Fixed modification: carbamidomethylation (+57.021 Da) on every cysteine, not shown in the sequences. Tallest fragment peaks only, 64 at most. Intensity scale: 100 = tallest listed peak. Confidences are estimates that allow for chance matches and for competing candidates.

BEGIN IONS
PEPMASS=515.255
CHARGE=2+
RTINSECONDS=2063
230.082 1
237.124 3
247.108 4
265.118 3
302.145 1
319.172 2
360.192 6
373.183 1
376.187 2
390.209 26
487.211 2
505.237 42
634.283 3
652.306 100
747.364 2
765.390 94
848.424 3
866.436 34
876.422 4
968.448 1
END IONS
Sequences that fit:
* YTLFDASGR (very strong)
Molecular formula: C46H68N12O15
Matched intensity: 96%
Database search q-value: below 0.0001
Interpreted peaks: y3 319.17 | y4 390.21 | y5 505.24 | y6 652.31 | y7 765.39 | y8 866.44 | b2 265.12 | y3-NH3 302.15 | y4-NH3 373.18 | y8-H2O 848.42 | b2-H2O 247.11 | b3-H2O 360.19 | a2 237.12 | int LFD 376.19

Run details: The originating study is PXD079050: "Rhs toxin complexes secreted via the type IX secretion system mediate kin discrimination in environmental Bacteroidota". Sample from Chryseobacterium nematophagum. Sample details: material: culture supernatant (secreted proteins); genotype: wild type; time: overnight culture; extract: TCA precipitation. The protease used was trypsin. Instrument | timsTOF HT.